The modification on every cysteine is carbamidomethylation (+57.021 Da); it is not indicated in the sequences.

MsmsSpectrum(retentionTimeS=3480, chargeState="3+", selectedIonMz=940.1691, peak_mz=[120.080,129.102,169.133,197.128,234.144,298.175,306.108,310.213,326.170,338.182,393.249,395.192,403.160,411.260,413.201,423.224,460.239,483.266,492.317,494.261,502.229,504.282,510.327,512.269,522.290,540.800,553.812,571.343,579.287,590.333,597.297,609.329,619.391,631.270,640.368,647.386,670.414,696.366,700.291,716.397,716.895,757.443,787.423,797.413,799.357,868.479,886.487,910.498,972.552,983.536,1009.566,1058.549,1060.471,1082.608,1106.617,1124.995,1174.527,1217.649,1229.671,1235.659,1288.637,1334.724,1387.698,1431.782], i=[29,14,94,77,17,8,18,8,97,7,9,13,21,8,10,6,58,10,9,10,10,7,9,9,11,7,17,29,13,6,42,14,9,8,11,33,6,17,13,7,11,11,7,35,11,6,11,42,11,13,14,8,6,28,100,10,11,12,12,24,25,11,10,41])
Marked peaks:
* 234.144 = y2+ +SK
* 460.239 = y4+ +PE
* 597.297 = y5+ +H
* 696.366 = y6+ +V
* 797.413 = y7+ +T
* 910.498 = y8+ +L
* 1009.566 = y9+ +V
* 1106.617 = y10+ +P
* 553.812 = y10++
* 1235.659 = y11+ +E
* 1334.724 = y12+ +V
* 1431.782 = y13+ +P
* 716.397 = y13++
* 306.108 = b2+ +(carb)-DF
* 403.160 = b3+ +P
* 502.229 = b4+ +V
* 631.270 = b5+ +E
* 1058.549 = b9+
* 1288.637 = b11+ +TE
* 1387.698 = b12+ +V
* 129.102 = y1-H2O+
* 579.287 = y5-H2O+
* 1217.649 = y11-H2O+
* 609.329 = y11-H2O++
* 700.291 = b6-H2O+
* 799.357 = b7-H2O+
* 169.133 = int. PV-CO
* 197.128 = int. PV
* 310.213 = int. PVL
* 326.170 = int. PVE
* 338.182 = int. TVH
* 411.260 = int. PVLT
* 413.201 = int. PVES
* 423.224 = int. PVEP
* 510.327 = int. PVLTV
* 512.269 = int. PVESV
* 522.290 = int. PVEPV
* 640.368 = int. PVESVK
* 647.386 = int. PVLTVH
* 120.080 = imm F
* 716.895 = y13++ isotope
Top candidate: (carb)-DFPVESVKLTEVPVEPVLTVHPESK (0.99)
Formula: C128H204N30O41; Monoisotopic mass: 2817.4800 Da; Mass error: +1.9 ppm; Intensity explained: 80%; Protein: Pinin (PNN, Q9H307); Species: Homo sapiens; Measured neutral mass: 2817.485 Da; Stretches of unproven order: D1-F2, S6-L9, T10-E11, P22-E23, S24-K25

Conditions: The biological source of the sample is Homo sapiens. Recorded for this sample: clinical group: histologically normal; time: fetal; material: testis; extract: basic reversed-phase peptide fractionation; method: basic reversed-phase fractionation, LTQ Orbitrap Elite; fraction: 10. Protease: trypsin. The fragmentation method was HCD.